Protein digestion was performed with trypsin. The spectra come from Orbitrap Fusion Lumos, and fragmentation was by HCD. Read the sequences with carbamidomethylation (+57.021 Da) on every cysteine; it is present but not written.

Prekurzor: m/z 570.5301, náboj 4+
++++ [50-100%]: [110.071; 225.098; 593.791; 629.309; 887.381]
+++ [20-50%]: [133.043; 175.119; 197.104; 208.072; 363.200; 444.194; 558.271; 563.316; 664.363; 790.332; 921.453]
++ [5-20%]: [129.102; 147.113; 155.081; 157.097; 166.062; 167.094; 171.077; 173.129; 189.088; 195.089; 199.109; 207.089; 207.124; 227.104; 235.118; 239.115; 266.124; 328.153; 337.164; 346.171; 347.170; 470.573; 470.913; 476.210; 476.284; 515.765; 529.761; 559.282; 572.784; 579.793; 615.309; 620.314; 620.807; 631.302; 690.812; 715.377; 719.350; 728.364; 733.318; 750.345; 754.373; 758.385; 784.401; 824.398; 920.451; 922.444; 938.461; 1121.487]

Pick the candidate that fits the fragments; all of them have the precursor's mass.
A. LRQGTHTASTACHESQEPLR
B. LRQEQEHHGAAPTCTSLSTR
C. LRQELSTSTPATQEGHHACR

Option B: LRQEQEHHGAAPTCTSLSTR. Matching b and y ions: 1 for A, 13 for B and 1 for C.

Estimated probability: 99%
Peak annotations: {"imm. H": 110.07, "imm. C(cam)": 133.04, "int HG-28": 167.09, "int TS-18": 171.08, "y1": 175.12, "int TS": 189.09, "int HG": 195.09, "int PT": 199.11, "int HGA": 266.12, "int HGAA": 337.16, "y3-17": 346.17, "y3": 363.20, "y4": 476.28, "b8^2": 529.76, "b9^2": 558.27, "y5": 563.32, "b10^2": 593.79, "b11^2": 629.31, "y6": 664.36, "b13-18^2": 719.35, "b13^2": 728.36, "b6": 784.40, "y7": 824.40, "b7": 921.45}
Likely interfering peptide: SHPETLTHTASPHPGGAEEGDR/4 at m/z 571.52, with b2 225.10, y3 347.17, y4 476.21, y7 733.32, y8 790.33